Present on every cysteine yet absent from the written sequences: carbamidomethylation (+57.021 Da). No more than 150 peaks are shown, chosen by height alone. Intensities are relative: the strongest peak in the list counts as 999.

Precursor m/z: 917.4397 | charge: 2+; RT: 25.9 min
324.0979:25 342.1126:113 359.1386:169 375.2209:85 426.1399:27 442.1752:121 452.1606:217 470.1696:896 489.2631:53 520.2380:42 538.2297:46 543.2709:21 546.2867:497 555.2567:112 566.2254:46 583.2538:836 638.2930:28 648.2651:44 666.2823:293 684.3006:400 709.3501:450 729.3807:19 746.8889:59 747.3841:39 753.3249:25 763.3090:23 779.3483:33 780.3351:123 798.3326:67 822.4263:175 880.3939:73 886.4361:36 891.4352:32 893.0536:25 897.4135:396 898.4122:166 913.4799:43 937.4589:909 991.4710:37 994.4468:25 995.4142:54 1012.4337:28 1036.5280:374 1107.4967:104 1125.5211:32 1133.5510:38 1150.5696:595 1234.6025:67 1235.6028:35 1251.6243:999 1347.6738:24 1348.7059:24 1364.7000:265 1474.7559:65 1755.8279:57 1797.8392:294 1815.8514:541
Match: CPTQ(-nh3)LTNVDLYGNDIK (prob. 65%)
Annotation:
y11	1251.6243
y8	937.4589
b4	470.1696
b5	583.2538
y10	1150.5696
y5	546.2867
y6	709.3501
b6	684.3006
b8	897.4135
y9	1036.5280
b6-H2O	666.2823
y12	1364.7000
b4-H2O	452.1606
y7	822.4263
b3	359.1386
b8 13C	898.4122
b7-H2O	780.3351
a4	442.1752
a5	555.2567
y3	375.2209
b8-NH3	880.3939
y11-NH3	1234.6025
b9-NH3	995.4142
y4	489.2631
b5-NH3	566.2254
y10-NH3	1133.5510
y11-NH3 13C	1235.6028
b10	1125.5211
b9	1012.4337
y12-NH3	1347.6738

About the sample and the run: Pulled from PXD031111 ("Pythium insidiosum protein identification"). Source species: Pythium sp. PV So7. The sample: strain: Pi-S; material: cell-free culture filtrate; medium: Sabouraud dextrose broth; time: 7 days; treatment: 25 °C (ambient temperature). Proteins were proteolysed with trypsin. MS used: Bruker Daltonics micrOTOF series.